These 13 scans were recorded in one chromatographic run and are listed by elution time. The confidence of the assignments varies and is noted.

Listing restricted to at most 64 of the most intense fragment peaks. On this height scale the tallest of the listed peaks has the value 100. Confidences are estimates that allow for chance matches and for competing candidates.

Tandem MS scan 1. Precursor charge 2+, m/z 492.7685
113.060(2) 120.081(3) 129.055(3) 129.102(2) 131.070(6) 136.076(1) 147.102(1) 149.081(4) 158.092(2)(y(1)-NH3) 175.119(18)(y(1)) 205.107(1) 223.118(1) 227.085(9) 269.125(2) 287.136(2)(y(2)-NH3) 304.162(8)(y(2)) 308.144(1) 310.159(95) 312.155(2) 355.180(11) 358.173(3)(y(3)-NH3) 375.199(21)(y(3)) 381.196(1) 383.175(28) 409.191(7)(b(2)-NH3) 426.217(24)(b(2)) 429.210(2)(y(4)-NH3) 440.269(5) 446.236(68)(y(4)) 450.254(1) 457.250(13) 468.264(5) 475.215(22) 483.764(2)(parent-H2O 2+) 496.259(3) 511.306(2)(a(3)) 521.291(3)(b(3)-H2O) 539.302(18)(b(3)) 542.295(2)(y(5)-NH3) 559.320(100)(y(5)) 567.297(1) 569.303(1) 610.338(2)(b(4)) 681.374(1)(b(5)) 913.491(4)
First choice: K(bio)AIAAER
Confidence: probable
Competing matches: none
Modifications: biotinylation on K1 | Chemical formula: C42H73N13O12S | Backbone bonds with an ion: 5 of 6

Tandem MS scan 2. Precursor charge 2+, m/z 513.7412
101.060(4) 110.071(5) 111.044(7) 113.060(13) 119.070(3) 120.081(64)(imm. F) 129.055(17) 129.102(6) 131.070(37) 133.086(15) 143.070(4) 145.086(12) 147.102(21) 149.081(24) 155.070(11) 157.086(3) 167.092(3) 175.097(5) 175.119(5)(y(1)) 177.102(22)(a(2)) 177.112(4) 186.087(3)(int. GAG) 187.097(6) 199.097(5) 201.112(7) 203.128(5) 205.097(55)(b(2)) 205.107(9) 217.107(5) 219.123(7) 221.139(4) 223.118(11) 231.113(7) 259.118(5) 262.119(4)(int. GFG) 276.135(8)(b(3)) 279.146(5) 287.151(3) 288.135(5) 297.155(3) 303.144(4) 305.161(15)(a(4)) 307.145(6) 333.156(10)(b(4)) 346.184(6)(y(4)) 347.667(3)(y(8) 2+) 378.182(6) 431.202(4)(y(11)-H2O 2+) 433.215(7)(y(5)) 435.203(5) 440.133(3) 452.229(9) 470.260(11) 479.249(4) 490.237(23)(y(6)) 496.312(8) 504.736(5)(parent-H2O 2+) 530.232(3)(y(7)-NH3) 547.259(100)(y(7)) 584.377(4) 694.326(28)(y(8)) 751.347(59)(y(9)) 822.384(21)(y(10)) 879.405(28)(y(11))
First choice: FGAGFGGSGGGR
Confidence: secure
Competing matches: none
Modifications: none | Chemical formula: C44H63N15O14 | Backbone bonds with an ion: 9 of 11

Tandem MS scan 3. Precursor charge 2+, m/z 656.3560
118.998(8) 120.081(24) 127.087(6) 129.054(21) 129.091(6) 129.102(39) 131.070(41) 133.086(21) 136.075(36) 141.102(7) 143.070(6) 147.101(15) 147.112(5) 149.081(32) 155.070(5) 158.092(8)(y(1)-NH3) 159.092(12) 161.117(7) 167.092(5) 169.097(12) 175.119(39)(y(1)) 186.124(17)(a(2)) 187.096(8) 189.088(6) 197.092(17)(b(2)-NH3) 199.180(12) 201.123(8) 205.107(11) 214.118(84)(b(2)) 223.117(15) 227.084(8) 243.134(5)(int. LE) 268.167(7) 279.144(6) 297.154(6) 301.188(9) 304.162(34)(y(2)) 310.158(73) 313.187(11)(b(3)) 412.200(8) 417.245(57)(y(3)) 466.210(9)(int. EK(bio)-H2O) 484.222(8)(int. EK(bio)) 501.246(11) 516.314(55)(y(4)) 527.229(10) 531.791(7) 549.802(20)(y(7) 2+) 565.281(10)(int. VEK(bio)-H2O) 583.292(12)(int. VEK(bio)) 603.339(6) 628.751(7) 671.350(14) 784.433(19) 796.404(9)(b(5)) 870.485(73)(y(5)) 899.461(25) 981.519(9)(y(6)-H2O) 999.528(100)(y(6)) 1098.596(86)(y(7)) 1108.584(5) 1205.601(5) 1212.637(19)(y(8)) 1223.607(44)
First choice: VNVEK(bio)VLER
Confidence: probable
Competing matches: none
Modifications: biotinylation on K5 | Chemical formula: C57H98N16O17S | Backbone bonds with an ion: 8 of 8

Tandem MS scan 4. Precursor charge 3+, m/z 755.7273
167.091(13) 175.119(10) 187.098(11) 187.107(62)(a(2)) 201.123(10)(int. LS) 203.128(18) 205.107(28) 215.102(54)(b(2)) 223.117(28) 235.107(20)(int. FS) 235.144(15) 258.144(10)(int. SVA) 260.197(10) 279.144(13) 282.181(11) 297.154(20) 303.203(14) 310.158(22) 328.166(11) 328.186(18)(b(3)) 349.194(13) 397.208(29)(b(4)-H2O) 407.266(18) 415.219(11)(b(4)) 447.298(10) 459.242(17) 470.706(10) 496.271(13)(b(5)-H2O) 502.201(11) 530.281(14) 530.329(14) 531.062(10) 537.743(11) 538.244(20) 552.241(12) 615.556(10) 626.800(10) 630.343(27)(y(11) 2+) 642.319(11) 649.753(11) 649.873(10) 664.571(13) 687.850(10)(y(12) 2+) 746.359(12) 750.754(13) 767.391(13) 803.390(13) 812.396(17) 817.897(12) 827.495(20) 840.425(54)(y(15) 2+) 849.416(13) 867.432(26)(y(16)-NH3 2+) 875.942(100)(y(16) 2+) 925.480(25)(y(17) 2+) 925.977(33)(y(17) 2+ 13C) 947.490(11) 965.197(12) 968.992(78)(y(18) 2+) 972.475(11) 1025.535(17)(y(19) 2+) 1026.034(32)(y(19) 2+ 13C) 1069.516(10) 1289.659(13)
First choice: DVLSVAFSADNRQIVSGSRDK with an M+1 precursor
Confidence: probable
Competing matches: none
Modifications: none | Chemical formula: C95H158N30O34 | Backbone bonds with an ion: 7 of 20

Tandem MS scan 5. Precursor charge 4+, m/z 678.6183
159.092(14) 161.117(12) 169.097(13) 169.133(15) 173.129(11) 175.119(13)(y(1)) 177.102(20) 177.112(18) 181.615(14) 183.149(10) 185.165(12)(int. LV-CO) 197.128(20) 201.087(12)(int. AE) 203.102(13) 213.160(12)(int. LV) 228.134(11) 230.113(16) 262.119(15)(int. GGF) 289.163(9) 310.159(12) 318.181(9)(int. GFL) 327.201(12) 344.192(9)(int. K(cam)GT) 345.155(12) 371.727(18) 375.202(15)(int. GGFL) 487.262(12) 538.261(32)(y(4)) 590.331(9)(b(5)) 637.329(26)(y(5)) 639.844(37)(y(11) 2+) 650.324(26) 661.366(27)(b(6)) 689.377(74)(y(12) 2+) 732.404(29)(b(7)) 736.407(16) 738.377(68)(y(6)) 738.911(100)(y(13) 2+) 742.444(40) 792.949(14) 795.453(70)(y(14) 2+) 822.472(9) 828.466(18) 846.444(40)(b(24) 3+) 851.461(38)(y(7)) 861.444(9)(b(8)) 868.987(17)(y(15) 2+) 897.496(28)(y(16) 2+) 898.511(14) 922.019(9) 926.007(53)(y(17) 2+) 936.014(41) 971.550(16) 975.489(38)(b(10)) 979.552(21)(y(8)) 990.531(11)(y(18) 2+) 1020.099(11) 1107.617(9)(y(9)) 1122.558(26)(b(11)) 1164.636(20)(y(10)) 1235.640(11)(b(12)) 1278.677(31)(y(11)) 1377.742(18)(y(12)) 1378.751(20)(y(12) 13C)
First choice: FK(cam)GTVAAEGGFLVVNGQKITVFSER
Confidence: uncertain
Competing matches: (cam)-FKGTVAAEGGFLVVNGQKITVFSER [outside chance]

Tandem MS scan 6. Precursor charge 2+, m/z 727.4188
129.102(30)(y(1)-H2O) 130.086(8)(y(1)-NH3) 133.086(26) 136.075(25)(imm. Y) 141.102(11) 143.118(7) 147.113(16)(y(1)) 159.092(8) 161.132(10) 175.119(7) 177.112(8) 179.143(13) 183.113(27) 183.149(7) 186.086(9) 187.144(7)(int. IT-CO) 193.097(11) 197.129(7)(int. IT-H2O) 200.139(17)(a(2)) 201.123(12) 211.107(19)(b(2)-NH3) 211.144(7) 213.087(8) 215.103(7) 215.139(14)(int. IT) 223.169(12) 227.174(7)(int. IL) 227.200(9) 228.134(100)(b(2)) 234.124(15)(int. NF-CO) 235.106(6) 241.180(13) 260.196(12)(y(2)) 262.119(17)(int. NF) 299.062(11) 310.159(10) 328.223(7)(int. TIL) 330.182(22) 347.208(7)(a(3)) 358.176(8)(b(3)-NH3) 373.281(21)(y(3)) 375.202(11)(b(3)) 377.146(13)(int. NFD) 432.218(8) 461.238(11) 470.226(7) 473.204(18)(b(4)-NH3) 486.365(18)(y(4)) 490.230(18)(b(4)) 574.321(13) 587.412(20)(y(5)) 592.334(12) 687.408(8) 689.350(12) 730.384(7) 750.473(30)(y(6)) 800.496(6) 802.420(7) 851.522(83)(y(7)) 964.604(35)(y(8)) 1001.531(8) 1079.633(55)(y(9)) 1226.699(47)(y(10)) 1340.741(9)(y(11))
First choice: LNFDITYTILLK
Confidence: secure
Competing matches: none
Modifications: none | Chemical formula: C70H112N14O19 | Backbone bonds with an ion: 11 of 11

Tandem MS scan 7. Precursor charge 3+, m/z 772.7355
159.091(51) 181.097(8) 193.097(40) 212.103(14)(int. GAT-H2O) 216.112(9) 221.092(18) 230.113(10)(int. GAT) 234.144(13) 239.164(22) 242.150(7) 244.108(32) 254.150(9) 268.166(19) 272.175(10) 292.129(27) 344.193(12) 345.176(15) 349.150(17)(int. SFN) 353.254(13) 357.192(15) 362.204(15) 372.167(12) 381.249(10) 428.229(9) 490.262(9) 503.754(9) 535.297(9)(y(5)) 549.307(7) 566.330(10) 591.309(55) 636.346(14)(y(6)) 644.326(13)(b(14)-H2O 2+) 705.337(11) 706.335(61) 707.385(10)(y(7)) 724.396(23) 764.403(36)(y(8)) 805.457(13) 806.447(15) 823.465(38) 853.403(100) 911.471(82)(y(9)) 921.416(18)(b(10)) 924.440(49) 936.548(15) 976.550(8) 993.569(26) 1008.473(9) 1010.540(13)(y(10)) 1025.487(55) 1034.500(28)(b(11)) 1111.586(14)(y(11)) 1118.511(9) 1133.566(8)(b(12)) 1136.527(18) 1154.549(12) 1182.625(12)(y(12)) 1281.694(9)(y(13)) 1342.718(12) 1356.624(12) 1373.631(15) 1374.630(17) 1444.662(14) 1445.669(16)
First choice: GTGGRSSFNGIVATVFGATGFVGR with an M+1 precursor
Confidence: probable
Competing matches: none
Modifications: none | Chemical formula: C102H159N31O31 | Backbone bonds with an ion: 10 of 23

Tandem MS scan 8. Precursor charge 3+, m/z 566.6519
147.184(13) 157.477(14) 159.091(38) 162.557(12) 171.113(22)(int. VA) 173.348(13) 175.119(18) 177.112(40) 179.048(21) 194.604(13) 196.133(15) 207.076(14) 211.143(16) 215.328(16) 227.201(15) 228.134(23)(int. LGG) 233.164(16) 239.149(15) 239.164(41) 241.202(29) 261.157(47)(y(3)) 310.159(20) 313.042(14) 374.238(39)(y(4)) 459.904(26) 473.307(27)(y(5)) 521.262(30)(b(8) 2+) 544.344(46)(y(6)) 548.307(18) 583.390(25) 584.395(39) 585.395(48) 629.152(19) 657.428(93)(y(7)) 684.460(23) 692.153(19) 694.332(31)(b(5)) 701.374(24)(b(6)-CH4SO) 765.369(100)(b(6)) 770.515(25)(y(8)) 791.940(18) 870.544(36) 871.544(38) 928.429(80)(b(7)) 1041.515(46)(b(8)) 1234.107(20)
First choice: (cam)-M(ox)RYVAAYLLAVLGGK
Confidence: uncertain
Competing matches: none

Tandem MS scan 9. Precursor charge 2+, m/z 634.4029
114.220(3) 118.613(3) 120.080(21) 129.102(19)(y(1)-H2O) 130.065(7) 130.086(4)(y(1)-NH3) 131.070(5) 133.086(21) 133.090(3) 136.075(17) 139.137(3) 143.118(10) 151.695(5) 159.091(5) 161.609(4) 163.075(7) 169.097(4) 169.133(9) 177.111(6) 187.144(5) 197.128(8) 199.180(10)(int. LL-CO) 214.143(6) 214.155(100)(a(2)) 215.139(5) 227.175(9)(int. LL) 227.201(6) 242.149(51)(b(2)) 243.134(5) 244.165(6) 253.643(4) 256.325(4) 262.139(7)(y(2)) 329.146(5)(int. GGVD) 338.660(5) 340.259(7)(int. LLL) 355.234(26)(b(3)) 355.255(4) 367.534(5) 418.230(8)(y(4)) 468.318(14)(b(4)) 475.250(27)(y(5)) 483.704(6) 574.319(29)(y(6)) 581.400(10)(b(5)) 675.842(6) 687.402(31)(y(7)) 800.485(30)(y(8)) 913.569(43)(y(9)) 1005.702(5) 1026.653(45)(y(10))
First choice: (cam)-ALLLLLVGGVDK
Confidence: favoured
Competing matches: none

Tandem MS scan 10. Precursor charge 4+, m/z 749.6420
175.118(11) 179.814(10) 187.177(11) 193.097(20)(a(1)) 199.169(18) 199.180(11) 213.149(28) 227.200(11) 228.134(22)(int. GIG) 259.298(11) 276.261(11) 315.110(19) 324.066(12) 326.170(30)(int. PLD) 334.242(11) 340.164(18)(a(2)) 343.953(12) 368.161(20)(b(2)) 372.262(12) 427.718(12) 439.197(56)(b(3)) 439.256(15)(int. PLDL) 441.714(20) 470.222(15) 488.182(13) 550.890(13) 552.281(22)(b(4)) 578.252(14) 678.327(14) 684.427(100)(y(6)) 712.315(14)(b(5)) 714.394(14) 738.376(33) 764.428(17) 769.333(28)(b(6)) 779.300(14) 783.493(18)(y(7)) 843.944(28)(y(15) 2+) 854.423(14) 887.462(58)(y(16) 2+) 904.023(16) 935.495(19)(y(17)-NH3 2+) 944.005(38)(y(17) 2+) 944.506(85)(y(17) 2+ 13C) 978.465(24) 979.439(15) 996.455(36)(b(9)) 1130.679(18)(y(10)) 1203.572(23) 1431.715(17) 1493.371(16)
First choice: (cam)-YFALC(cam)GIGGILSC(cam)GTTHTFVVPLDLVK
Confidence: uncertain
Competing matches: none

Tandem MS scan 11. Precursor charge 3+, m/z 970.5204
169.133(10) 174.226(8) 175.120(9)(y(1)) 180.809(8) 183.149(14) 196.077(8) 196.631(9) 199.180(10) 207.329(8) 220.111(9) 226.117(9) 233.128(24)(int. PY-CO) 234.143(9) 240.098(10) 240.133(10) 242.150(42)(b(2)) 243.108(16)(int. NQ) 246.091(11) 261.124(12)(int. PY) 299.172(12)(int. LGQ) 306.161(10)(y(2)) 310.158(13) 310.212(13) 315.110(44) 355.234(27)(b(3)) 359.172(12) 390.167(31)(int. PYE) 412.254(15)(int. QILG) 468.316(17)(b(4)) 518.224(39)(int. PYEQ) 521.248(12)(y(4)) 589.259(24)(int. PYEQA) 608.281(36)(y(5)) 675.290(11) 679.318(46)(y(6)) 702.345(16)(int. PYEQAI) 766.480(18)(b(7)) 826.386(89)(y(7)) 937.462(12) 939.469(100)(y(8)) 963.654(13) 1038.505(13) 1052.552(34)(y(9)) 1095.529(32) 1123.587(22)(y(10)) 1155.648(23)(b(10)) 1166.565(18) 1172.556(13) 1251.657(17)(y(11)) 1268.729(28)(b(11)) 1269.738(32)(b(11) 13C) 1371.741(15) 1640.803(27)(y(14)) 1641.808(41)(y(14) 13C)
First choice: LQILGQIFNQLPYEQAIIFASSQMR with an M+1 precursor
Confidence: secure
Competing matches: none
Modifications: none | Chemical formula: C133H210N34O37S | Backbone bonds with an ion: 16 of 24

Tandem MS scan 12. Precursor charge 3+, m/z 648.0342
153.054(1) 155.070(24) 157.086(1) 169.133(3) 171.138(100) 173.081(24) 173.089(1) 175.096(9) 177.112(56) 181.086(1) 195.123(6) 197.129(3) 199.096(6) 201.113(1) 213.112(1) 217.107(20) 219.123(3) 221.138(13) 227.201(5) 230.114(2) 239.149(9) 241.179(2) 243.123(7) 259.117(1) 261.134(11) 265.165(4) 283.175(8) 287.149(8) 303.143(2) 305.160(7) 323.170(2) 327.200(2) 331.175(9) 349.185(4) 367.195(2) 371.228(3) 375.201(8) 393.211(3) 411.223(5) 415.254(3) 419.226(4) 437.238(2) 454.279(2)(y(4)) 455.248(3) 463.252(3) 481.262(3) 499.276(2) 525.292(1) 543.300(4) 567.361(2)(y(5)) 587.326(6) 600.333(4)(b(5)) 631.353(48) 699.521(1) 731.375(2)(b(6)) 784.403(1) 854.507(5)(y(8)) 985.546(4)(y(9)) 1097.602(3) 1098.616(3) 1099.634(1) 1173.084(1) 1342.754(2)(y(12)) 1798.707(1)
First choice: (cam)-LTTQVMLIMSSILHLGK
Confidence: outside chance
Competing matches: none

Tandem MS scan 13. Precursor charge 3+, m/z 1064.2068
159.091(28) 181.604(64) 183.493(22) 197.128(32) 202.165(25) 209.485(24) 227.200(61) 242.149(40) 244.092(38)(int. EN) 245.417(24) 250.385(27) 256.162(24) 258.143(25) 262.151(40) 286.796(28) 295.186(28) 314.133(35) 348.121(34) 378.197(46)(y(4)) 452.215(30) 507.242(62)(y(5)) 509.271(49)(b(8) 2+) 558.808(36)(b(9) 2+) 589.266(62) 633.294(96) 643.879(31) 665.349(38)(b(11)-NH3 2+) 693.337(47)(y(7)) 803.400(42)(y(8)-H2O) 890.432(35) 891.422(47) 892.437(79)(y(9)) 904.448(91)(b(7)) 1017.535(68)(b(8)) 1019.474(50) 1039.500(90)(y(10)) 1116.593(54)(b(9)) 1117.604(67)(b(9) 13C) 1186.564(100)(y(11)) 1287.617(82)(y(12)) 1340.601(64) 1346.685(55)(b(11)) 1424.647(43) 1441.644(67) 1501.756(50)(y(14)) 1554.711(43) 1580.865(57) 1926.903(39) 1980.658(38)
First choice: (cam)-KVNYENVIVTEITETLTFFAQSVESGSK
Confidence: outside chance
Competing matches: K(cam)VNYENVIVTEITETLTFFAQSVESGSK [outside chance]

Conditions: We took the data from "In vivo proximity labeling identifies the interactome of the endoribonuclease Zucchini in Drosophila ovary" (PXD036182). Sample from Drosophila melanogaster. The sample: material: ovary; extract: streptavidin-enriched biotinylated peptides. Proteins were digested with trypsin. Instrument and fragmentation method: Orbitrap Eclipse, HCD.